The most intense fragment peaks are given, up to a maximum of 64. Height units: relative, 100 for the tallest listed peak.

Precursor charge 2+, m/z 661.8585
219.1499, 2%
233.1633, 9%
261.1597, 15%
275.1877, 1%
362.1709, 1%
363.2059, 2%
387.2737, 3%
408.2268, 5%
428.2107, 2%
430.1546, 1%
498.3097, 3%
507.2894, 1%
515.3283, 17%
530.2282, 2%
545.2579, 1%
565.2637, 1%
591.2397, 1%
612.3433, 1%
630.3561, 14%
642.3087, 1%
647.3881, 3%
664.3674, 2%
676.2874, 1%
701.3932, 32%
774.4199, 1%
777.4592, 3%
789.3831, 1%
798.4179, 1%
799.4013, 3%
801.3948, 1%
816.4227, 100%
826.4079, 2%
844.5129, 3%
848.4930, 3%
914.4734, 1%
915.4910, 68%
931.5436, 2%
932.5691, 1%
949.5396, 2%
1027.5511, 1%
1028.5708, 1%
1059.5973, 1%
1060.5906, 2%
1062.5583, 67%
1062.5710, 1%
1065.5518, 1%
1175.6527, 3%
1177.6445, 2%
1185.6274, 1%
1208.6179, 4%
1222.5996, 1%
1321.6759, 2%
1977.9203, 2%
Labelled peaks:
ion	m/z
a2	233.1633
b2	261.1597
internal FVD	362.1709
y3	387.2737
b3	408.2268
internal ADQI	428.2107
internal DADQ	430.1546
y4-NH3	498.3097
b4	507.2894
y4	515.3283
y5-H2O	612.3433
y5	630.3561
y6	701.3932
y7-H2O	798.4179
y7-NH3	799.4013
y7	816.4227
y8	915.4910
y9	1062.5583
y10	1175.6527
Peptide matches: {"FLFVDADQIVR": "very high"}
PTMs: none
Chemical formula: C62H95N15O17
Calculated mass: 1321.7030 Da
Backbone bonds with an ion: 8 of 10
Protein match: UDP-glucose:glycoprotein glucosyltransferase 1 (Uggt1, Q6P5E4)
Species: Mus musculus

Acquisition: The sample comes from Mus musculus. Recorded for this sample: material: sperm from caudal epididymis; time: 8 weeks old; multiplexed genotypes: Tmem232 knockout and wild type. Digestion was done with trypsin. What were the spectra measured on? timsTOF Pro. The software merged each recognised isotope cluster into one peak at charge 1.